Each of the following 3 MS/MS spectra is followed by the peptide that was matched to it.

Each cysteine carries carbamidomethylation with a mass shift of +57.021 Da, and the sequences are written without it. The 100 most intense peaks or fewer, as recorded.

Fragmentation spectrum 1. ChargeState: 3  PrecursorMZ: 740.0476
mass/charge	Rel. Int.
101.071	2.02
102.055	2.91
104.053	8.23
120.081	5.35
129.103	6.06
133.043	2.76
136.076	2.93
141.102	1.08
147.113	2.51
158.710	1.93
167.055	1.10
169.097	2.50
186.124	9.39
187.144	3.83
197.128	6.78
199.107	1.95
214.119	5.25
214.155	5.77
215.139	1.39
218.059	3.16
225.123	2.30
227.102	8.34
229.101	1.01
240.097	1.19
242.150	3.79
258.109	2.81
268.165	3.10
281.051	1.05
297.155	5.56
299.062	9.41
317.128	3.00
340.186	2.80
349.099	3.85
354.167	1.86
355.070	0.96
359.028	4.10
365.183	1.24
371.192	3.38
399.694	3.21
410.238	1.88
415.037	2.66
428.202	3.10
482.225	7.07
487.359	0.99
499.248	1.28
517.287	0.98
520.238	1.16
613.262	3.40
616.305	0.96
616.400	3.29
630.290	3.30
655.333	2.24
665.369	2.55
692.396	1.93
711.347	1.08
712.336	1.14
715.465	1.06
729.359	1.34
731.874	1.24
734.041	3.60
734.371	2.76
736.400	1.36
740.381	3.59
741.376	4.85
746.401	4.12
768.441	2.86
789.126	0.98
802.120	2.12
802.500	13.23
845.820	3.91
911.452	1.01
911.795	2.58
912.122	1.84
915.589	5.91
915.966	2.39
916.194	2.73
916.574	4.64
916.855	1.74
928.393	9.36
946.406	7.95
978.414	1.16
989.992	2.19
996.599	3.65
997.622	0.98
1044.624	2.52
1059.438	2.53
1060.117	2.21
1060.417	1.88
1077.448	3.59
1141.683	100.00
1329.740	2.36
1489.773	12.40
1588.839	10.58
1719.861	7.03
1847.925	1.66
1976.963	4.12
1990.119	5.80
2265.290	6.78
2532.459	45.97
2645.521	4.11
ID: QLEQMVCGMPEISVEVLKK [confident]
Theoretical neutral mass: 2217.1207 Da
Protein: Probable E3 ubiquitin-protein ligase HERC1 (HERC1, Q15751)
Neutral mass: 2217.121 Da
Peaks accounted for: 101.071 = a_1, 102.055 = E immonium, 104.053 = M immonium, 129.103 = y_1-H2O, 133.043 = C(cam) immonium, 147.113 = y_1, 199.107 = internal-PE-CO, 214.155 = a_2, 218.059 = internal-CG, 225.123 = b_2-NH3, 227.102 = internal-PE, 229.101 = internal-MP, 240.097 = internal-EQ-H2O, 242.150 = b_2, 258.109 = internal-EQ, 317.128 = internal-VCG, 340.186 = internal-PEI, 349.099 = internal-CGM, 354.167 = b_3-NH3, 371.192 = b_3, 482.225 = b_4-NH3, 487.359 = y_4, 499.248 = b_4, 613.262 = b_5-NH3, 616.400 = y_5, 630.290 = b_5, 665.369 = y_12++, 711.347 = b_6-H2O, 712.336 = b_6-NH3, 715.465 = y_6, 729.359 = b_6, 734.041 = p-H2O+++, 734.371 = p-H2O+++ isotope, 802.500 = y_7, 915.589 = y_8, 915.966 = y_16-NH3++, 928.393 = b_8-H2O, 946.406 = b_8, 1044.624 = y_9, 1059.438 = b_9-H2O, 1060.417 = b_9-NH3, 1077.448 = b_9, 1141.683 = y_10, 1329.740 = y_12, 1489.773 = y_13, 1588.839 = y_14, 1719.861 = y_15, 1847.925 = y_16, 1976.963 = y_17

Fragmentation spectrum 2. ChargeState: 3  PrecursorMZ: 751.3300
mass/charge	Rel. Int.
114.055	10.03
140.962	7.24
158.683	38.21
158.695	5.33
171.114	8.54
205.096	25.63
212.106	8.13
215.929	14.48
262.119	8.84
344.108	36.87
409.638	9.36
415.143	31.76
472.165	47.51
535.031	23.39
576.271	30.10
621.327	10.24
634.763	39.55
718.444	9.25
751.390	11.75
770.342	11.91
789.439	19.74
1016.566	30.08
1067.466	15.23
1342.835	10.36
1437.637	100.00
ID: [Acetyl]-ADDAGLETPLCSEQFGSGEAR [fairly confident]
Theoretical neutral mass: 2250.9699 Da
Protein: RUS family member 1 (RUSF1, Q96GQ5)
Neutral mass: 2250.968 Da
Peaks accounted for: 114.055 = b_1, 171.114 = internal-GL, 205.096 = internal-FG, 344.108 = b_3, 415.143 = b_4, 472.165 = b_5, 576.271 = y_6, 1067.466 = y_10, 1437.637 = y_13

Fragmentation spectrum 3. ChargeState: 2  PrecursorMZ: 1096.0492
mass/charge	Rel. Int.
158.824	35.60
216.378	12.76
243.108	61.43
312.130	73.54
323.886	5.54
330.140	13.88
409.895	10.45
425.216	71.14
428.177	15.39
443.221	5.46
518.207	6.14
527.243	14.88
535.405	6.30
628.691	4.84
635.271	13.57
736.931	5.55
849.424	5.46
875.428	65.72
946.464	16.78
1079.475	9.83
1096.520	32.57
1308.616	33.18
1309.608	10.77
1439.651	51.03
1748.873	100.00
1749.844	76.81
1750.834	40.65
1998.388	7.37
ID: NQSLPVIMGSFAAPVCTSSPK [fairly confident]
Theoretical neutral mass: 2190.0813 Da
Protein: Trafficking kinesin-binding protein 2 (TRAK2, O60296)
Neutral mass: 2190.084 Da
Peaks accounted for: 243.108 = b_2, 312.130 = b_3-H2O, 330.140 = b_3, 425.216 = b_4-H2O, 443.221 = b_4, 875.428 = y_8, 946.464 = y_9, 1308.616 = y_13, 1439.651 = y_14, 1748.873 = y_17

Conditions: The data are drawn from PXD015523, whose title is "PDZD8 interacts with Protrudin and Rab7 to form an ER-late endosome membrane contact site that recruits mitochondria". Sample species: Homo sapiens. The study identifies interaction partners of the ER protein PDZD8 and of Protrudin (ZFYVE27) to characterise an ER–late endosome membrane contact site. Endogenous proteins were immunoprecipitated from crosslinked HCT116 cells with anti-PDZD8 or anti-Protrudin antibodies, or without antibody as control, in three biological replicates each, and analysed by label-free mass spectrometry. Enzyme: trypsin. Acquisition instrument: Q Exactive Plus. Where isotope peaks gave a fragment's charge, it was converted to its singly charged m/z.